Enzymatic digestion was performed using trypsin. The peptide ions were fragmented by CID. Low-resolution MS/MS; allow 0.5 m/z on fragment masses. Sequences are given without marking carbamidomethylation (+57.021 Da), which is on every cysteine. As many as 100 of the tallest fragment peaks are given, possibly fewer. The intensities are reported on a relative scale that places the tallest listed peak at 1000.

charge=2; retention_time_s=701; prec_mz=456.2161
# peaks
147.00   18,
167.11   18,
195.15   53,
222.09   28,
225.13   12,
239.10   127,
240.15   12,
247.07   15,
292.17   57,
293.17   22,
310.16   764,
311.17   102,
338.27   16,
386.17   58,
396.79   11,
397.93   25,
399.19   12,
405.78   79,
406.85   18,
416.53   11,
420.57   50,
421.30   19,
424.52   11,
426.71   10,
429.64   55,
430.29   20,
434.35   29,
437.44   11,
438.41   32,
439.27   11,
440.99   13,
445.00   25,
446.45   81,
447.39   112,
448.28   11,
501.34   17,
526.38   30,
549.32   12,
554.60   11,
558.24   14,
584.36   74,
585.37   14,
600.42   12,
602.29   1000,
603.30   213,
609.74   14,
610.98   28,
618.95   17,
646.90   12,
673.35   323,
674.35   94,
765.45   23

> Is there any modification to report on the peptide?
No, nothing to report.

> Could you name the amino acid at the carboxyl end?
K, that is, lysine.

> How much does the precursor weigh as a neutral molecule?
From (m/z − 1.00728) × 2 we get 910.418 Da.

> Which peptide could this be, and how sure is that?
THFTDYK - very strong, 98%

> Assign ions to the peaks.
y2 (310.16); y4 (526.38); y5 (673.35); y6^2+ (405.78); b2 (239.10); b3 (386.17); b5 (602.29); b6 (765.45); y2-18 (292.17); b2-17 (222.09); b5-18 (584.36); p-18^2+ (447.39); b5-18 M+1 (585.37); b5 M+1 (603.30); y5 M+1 (674.35)

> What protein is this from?
Pyridoxal 5'-phosphate synthase subunit PdxS (pdxS, P37527), residues 256 to 262.